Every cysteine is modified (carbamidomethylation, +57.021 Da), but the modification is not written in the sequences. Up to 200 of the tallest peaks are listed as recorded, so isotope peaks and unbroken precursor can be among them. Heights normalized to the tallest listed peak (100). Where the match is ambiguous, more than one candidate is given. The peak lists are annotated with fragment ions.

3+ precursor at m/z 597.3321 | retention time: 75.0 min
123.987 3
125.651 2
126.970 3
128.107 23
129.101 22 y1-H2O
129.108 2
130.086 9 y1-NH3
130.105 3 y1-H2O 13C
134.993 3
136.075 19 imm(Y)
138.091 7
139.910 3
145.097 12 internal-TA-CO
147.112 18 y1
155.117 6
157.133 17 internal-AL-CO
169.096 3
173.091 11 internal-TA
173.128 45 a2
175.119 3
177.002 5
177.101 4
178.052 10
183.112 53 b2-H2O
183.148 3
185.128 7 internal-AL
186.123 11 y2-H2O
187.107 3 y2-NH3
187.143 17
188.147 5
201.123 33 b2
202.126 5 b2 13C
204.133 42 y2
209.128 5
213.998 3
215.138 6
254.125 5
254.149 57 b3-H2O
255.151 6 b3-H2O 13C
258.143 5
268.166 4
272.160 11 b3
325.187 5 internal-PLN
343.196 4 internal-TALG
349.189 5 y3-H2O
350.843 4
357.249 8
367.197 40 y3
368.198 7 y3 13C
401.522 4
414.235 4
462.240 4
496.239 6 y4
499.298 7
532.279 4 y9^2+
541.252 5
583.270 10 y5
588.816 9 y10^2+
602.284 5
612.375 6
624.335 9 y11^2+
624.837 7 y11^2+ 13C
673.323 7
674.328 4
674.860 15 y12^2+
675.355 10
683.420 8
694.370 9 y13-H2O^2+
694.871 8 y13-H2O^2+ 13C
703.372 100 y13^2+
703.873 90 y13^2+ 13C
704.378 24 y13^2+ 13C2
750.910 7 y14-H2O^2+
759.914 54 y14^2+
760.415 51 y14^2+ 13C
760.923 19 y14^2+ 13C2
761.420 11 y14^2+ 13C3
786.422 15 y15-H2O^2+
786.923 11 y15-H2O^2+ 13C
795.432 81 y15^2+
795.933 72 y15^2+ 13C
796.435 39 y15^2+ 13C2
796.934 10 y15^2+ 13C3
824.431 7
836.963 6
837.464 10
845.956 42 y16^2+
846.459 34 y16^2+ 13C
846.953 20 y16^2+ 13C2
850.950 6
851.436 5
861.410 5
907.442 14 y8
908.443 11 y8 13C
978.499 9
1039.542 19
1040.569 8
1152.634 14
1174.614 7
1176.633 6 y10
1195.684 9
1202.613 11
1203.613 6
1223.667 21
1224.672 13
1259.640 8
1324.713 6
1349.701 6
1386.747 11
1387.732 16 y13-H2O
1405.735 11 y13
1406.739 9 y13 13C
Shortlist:
* VTALGTALRPLNSEYGK (almost certain)
Modifications: none
Chemical formula: C79H132N22O25
Calculated monoisotopic mass: 1788.9734 Da
Mass error: +0.6 ppm
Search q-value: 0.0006
Observed mass: 1788.974 Da
Order not shown by the fragments: P10-N12

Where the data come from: Experimental condition: organism: bacterioplankton community (unclassified bacteria); material: seawater, 0.2-3 µm filter fraction (free-living bacteria); setting: coastal North Sea, 1 m depth, spring phytoplankton bloom; time: sampling day 7; time of day: 9 pm (late); fraction: gel slice 20. Protease used: trypsin. Fragmentation by HCD; spectra measured on Q Exactive.